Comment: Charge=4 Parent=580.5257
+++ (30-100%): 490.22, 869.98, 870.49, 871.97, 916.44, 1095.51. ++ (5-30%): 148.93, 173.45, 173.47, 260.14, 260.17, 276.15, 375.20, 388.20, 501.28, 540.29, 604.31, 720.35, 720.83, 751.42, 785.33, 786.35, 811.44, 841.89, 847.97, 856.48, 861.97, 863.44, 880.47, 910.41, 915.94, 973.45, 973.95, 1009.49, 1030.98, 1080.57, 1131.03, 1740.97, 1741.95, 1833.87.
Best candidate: NKDDMPYMTQAQEIHLQEK [high, 99%]
Molecular formula: C98H155N27O34S2
Precursor error: +2.8 ppm
Intensity explained: 47%
Backbone bonds with an ion: 11 of 18
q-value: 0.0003
Source protein: Transient receptor potential cation channel subfamily M member 3 (Trpm3, J9SQF3)
Protein positions: 817-835
Organism: Mus musculus
Precursor neutral mass: 2318.074 Da
Peak identities: z2 260.14, c2 260.17, y2 276.15, c3 375.20, z3 388.20, c4 490.22, z4 501.28, z9++ 540.29, z10++ 604.31, z6 751.42, z7 880.47, c15++ 910.41, z15++ 915.94, z15++ isotope 916.44, z16++ 973.45, z16++ isotope 973.95, c17++ 1030.98, z9+H 1080.57, c18++ 1095.51

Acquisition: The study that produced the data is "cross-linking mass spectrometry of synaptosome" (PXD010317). The analysed material came from Mus musculus. Cross-linking mass spectrometry with the MS-cleavable cross-linker DSSO was used to map protein-protein interactions and complex architecture in synaptosome and microsome fractions from mouse hippocampus and cerebellum. Each preparation was fractionated by strong cation exchange and the later, higher-charged fractions were analysed by LC-MS. Sample details: run type: fraction series; strain: C57BL/6; material: cerebellum; extract: synaptosome fraction; treatment: DSSO cross-linking; fraction: SCX fraction 19. Enzymatic digestion was performed using trypsin. Run on LTQ Orbitrap Elite, fragmented with ETD.